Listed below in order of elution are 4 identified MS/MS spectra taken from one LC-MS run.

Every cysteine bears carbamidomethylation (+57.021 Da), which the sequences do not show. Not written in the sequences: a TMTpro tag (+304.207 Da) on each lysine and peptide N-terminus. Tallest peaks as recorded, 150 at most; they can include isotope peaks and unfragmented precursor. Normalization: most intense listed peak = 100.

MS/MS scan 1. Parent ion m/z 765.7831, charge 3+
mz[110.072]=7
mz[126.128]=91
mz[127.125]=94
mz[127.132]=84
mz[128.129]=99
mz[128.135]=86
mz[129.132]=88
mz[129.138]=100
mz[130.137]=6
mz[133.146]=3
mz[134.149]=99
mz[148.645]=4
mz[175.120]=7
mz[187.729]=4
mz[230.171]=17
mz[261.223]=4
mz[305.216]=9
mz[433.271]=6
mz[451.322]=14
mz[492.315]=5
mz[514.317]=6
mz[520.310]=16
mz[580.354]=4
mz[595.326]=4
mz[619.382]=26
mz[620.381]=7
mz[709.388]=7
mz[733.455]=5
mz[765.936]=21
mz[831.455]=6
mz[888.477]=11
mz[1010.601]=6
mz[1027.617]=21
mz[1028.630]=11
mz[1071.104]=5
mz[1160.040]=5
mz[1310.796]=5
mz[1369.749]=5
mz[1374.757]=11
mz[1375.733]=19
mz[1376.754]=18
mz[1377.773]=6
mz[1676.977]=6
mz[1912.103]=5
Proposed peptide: GSAVPDGPLGLPPKPER
How sure: high, 90%
Other contenders: none close
Ions assigned: y(1) 175.120 | y(6) 1027.617 | y(6)^2+ 514.317 | y(9) 1310.796 | y(13) 1676.977 | b(3) 520.310 | b(4) 619.382 | b(6) 831.455 | b(7) 888.477 | y(6)-17 1010.601 | a(3) 492.315 | intact tag 305.216 | reporter 126.128 | reporter 127.125 | reporter 127.132 | reporter 128.129 | reporter 128.135 | reporter 129.132 | reporter 129.138 | reporter 130.137 | reporter 133.146 | reporter 134.149 | b(4) M+1 620.381

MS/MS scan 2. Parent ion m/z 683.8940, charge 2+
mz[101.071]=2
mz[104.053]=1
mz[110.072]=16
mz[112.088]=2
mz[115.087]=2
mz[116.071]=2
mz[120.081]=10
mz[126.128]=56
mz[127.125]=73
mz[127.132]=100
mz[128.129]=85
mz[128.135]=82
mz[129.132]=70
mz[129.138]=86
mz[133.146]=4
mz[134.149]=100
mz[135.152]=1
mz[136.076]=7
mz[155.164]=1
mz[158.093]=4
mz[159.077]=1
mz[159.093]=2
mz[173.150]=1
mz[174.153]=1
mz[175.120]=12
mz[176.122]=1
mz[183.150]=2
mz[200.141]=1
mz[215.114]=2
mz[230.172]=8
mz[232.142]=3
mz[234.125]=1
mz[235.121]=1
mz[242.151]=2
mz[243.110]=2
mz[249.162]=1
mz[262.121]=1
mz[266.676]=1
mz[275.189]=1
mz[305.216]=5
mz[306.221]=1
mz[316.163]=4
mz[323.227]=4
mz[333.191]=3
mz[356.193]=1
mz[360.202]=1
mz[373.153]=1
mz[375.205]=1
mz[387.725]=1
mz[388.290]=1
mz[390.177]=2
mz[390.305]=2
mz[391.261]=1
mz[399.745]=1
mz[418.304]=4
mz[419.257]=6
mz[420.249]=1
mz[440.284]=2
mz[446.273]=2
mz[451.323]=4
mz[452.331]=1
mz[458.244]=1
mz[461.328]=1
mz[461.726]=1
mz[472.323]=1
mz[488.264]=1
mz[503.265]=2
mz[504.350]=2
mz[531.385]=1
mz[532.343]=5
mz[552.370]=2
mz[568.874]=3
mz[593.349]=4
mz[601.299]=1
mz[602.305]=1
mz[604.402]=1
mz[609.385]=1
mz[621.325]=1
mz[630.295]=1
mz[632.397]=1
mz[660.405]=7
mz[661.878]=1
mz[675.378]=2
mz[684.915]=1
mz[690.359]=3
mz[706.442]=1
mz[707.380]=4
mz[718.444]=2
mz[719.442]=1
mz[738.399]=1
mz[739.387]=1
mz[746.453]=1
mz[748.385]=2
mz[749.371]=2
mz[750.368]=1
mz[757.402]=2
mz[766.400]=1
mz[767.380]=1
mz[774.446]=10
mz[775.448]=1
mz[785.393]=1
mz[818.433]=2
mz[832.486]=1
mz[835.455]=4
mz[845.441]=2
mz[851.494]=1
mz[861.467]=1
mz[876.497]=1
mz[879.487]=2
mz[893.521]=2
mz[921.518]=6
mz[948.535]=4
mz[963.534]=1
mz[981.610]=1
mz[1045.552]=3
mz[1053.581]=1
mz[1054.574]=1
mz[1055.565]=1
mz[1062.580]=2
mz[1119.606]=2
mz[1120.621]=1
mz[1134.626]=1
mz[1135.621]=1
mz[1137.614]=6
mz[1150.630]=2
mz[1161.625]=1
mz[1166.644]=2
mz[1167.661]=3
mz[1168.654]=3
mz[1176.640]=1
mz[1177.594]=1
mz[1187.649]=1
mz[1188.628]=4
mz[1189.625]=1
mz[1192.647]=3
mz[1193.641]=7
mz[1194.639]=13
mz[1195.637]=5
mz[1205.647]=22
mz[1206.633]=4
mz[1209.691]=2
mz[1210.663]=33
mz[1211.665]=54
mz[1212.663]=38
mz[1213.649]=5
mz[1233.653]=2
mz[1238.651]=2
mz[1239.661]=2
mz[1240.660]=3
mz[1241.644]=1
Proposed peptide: NLQNFITGR
How sure: very high, 99%
Other contenders: none close
Ions assigned: y(1) 175.120 | y(2) 232.142 | y(3) 333.191 | y(4) 446.273 | y(5) 593.349 | y(6) 707.380 | y(7) 835.455 | y(8) 948.535 | b(1) 419.257 | b(2) 532.343 | b(3) 660.405 | b(4) 774.446 | b(5) 921.518 | y(1)-17 158.093 | y(2)-17 215.114 | y(3)-17 316.163 | y(6)-17 690.359 | y(7)-17 818.433 | a(1) 391.261 | a(2) 504.350 | a(3) 632.397 | a(4) 746.453 | a(5) 893.521 | parent-17^2+ 675.378 | internal-LQN 356.193 | internal-NFI 375.205 | internal-QNF 390.177 | internal-LQNF 503.265 | immonium Q 101.071 | immonium R-17 112.088 | immonium F 120.081 | intact tag 305.216 | reporter 126.128 | reporter 127.125 | reporter 127.132 | reporter 128.129 | reporter 128.135 | reporter 129.132 | reporter 129.138 | reporter 133.146 | reporter 134.149 | reporter 135.152 | y(1) M+1 176.122 | intact tag M+1 306.221 | b(4) M+1 775.448

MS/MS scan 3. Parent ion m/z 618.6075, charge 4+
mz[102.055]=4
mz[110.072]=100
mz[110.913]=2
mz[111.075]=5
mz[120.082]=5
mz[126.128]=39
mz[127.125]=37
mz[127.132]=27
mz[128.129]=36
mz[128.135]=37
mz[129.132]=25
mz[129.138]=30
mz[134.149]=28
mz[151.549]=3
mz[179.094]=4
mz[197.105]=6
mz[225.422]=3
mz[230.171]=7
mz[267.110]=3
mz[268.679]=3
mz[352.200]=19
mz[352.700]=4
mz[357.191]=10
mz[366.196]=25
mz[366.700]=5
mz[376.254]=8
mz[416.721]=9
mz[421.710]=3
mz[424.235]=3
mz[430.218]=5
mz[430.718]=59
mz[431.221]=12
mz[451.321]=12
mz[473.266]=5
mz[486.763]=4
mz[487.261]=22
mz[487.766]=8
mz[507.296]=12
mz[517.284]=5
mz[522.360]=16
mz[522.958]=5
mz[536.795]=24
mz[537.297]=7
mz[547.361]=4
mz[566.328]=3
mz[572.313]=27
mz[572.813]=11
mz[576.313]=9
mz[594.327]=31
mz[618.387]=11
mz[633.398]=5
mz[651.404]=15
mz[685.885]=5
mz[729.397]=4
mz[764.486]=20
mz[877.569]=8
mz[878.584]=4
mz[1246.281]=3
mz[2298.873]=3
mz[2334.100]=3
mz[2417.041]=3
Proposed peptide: AMSHEIVALNSHLLEAK
How sure: very high, 99%
Other contenders: none close
Ions assigned: y(1) 451.321 | y(2) 522.360 | y(3) 651.404 | y(4) 764.486 | y(5) 877.569 | b(1) 376.254 | b(2) 507.296 | b(3) 594.327 | b(4)^2+ 366.196 | b(5)^2+ 430.718 | b(6)^2+ 487.261 | b(7)^2+ 536.795 | b(8)^2+ 572.313 | b(10)^2+ 685.885 | b(11)^2+ 729.397 | y(3)-18 633.398 | b(3)-18 576.313 | b(4)-18^2+ 357.191 | b(5)-18^2+ 421.710 | a(3) 566.328 | internal-HE 267.110 | immonium E 102.055 | immonium H 110.072 | reporter 126.128 | reporter 127.125 | reporter 127.132 | reporter 128.129 | reporter 128.135 | reporter 129.132 | reporter 129.138 | reporter 134.149 | immonium H M+1 111.075 | b(4)^2+ M+1 366.700 | b(5)^2+ M+1 431.221 | b(6)^2+ M+1 487.766 | b(7)^2+ M+1 537.297 | b(8)^2+ M+1 572.813

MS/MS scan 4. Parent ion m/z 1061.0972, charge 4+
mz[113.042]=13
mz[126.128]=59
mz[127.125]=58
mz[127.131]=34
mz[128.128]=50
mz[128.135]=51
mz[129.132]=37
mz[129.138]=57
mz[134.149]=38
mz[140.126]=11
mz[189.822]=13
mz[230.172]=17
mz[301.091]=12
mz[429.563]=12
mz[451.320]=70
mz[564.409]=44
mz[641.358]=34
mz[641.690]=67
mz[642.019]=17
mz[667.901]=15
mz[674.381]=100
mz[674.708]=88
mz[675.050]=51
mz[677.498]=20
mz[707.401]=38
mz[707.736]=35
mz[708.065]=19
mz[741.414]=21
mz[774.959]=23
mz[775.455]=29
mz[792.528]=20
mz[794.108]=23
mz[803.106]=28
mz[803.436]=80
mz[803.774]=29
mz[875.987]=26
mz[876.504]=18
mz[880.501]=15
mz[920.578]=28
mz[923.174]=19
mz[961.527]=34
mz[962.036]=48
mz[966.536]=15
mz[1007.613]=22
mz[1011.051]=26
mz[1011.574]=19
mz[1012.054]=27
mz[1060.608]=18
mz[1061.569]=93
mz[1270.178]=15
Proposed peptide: SKFPEHTIMAGNVVTGEMVEELILSGADIIK
How sure: high, 90%
Other contenders: none close
Ions assigned: y(1) 451.320 | y(2) 564.409 | y(3) 677.498 | y(4) 792.528 | y(6) 920.578 | y(7) 1007.613 | b(6)^2+ 667.901 | b(8)^2+ 774.959 | b(10)^2+ 875.987 | b(12)^2+ 961.527 | b(12)^3+ 641.358 | b(13)^2+ 1011.051 | b(13)^3+ 674.381 | b(14)^3+ 707.401 | b(17)^3+ 803.106 | reporter 126.128 | reporter 127.125 | reporter 127.131 | reporter 128.128 | reporter 128.135 | reporter 129.132 | reporter 129.138 | reporter 134.149 | b(12)^3+ M+1 641.690 | b(12)^3+ M+2 642.019 | b(14)^3+ M+1 707.736 | b(14)^3+ M+2 708.065 | b(8)^2+ M+1 775.455 | b(12)^2+ M+1 962.036

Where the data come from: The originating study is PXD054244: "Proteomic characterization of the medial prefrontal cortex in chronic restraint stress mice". Species sampled: Mus musculus. The sample: material: medial prefrontal cortex. Proteolysis: trypsin. Recorded on Orbitrap Fusion Lumos.